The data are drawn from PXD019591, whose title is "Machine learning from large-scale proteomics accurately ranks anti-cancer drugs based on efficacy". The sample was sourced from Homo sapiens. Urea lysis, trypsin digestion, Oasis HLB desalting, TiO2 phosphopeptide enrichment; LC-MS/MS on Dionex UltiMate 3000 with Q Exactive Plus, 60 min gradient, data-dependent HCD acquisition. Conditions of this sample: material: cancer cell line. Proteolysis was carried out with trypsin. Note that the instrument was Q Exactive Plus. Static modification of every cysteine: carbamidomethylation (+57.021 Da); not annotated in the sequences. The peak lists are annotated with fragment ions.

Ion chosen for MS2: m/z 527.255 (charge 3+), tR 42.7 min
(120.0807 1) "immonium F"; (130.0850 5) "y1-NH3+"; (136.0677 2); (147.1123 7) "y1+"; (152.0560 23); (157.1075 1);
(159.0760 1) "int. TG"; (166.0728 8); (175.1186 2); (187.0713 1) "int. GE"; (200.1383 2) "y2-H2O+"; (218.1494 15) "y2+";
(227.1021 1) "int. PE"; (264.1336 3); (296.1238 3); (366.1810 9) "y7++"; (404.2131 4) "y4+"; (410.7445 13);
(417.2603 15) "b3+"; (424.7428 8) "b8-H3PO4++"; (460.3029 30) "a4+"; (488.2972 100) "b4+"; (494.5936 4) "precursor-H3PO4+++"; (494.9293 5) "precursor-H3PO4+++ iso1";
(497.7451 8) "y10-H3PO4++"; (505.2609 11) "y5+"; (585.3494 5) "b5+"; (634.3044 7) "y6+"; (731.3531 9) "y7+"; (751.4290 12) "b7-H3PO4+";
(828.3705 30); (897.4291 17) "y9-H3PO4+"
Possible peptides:
- RLFAPPS[+79.9663]PETGEAK	confident
Mods: phosphorylation on S7
Bond coverage: 9 of 13
Cleavage: one end was not made by the enzyme
Residues whose order the peaks leave open: R1-F3, P6-S7, G11-E12